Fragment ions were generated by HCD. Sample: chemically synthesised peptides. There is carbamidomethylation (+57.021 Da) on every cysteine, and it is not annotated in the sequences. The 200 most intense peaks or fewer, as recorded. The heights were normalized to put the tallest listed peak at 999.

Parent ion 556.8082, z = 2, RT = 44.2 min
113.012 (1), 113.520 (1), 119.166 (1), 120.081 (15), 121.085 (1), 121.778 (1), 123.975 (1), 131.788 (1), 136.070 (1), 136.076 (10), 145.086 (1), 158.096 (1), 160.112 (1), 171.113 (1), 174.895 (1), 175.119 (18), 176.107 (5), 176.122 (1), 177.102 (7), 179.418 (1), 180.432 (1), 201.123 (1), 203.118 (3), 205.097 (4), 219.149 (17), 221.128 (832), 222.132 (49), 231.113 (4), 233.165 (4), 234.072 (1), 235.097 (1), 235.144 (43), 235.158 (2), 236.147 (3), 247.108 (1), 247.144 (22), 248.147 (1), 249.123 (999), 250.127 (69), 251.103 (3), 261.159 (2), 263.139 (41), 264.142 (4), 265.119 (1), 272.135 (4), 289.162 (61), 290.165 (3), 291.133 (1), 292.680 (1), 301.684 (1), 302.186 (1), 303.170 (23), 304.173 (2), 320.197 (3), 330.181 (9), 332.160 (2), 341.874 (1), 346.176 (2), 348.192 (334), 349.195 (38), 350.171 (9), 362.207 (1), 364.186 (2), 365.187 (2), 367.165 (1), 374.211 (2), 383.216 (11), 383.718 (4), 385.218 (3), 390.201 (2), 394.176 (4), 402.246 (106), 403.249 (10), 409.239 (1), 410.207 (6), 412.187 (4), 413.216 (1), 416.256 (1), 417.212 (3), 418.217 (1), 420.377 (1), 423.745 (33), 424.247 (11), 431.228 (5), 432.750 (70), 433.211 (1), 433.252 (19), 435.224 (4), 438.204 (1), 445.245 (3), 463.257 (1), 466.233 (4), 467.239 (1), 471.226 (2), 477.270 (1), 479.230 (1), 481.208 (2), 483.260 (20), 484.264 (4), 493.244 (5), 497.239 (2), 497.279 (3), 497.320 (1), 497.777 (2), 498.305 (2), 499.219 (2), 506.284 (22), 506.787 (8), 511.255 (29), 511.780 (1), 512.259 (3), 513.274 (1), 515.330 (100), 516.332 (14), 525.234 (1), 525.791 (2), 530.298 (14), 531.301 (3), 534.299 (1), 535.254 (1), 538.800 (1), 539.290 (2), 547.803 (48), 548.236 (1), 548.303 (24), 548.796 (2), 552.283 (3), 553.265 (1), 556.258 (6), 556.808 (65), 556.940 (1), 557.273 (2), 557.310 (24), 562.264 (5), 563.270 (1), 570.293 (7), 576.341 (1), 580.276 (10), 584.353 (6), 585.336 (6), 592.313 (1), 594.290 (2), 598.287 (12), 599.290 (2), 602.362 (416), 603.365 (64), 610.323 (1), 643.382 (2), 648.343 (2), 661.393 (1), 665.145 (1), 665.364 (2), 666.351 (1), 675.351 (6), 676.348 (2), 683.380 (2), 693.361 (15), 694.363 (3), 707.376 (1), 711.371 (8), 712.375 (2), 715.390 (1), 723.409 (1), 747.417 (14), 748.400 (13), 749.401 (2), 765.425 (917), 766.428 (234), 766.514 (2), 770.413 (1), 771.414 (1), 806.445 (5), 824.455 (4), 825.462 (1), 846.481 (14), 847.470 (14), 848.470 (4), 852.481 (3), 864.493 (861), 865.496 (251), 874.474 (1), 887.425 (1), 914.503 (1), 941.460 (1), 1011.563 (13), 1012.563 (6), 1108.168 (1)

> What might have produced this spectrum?
TFVYSLLNR - 99%

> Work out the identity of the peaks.
120.081: imm(F) | 121.085: imm(F) M+1 | 136.076: imm(Y) | 175.119: y1 | 176.122: y1 M+1 | 201.123: int(SL) | 219.149: int(FV-CO) | 221.128: a2 | 222.132: a2 M+1 | 231.113: b2-H2O | 235.144: int(VY-CO) | 236.147: int(VY-CO) M+1 | 247.144: int(FV) | 248.147: int(FV) M+1 | 249.123: b2 | 250.127: b2 M+1 | 251.103: int(YS) | 263.139: int(VY) | 264.142: int(VY) M+1 | 272.135: y2-NH3 | 289.162: y2 | 290.165: y2 M+1 | 292.680: y5-H2O^2 | 301.684: y5^2 | 320.197: a3 | 330.181: b3-H2O | 332.160: int(VYS-H2O) | 346.176: int(YSL-H2O) | 348.192: b3 | 349.195: b3 M+1 | 350.171: int(VYS) | 364.186: int(YSL) | 374.211: y6-H2O^2 | 383.216: y6^2 | 383.718: y6^2 M+1 | 385.218: y3-NH3 | 402.246: y3 | 403.249: y3 M+1 | 410.207: int(FVY) | 423.745: y7-H2O^2 | 424.247: y7-H2O^2 M+1 | 432.750: y7^2 | 433.252: y7^2 M+1 | 463.257: int(VYSL) | 477.270: int(YSLL) | 483.260: a4 | 484.264: a4 M+1 | 493.244: b4-H2O | 497.239: int(FVYS) | 497.279: y8-H2O^2 | 497.320: y4-H2O | 497.777: y8-H2O^2 M+1 | 498.305: y4-NH3 | 506.284: y8^2 | 506.787: y8^2 M+1 | 511.255: b4 | 512.259: b4 M+1 | 515.330: y4 | 516.332: y4 M+1 | 547.803: p-H2O^2 | 548.303: p-H2O^2 M+1 | 556.808: p^2 | 557.310: p^2 M+1 | 570.293: a5 | 580.276: b5-H2O | 584.353: y5-H2O | 585.336: y5-NH3 | 598.287: b5 | 599.290: b5 M+1 | 602.362: y5 | 603.365: y5 M+1 | 683.380: a6 | 693.361: b6-H2O | 694.363: b6-H2O M+1 | 711.371: b6 | 712.375: b6 M+1 | 747.417: y6-H2O | 748.400: y6-NH3 | 749.401: y6-NH3 M+1 | 765.425: y6 | 766.428: y6 M+1 | 806.445: b7-H2O | 824.455: b7 | 825.462: b7 M+1 | 846.481: y7-H2O | 847.470: y7-NH3 | 848.470: y7-NH3 M+1 | 864.493: y7 | 865.496: y7 M+1 | 1011.563: y8 | 1012.563: y8 M+1

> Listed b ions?
b2, b3, b4, b5, b6 and b7.

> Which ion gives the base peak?
m/z 249.123 is assigned as b2, that is, the first 2 residues (TF), charge 1+.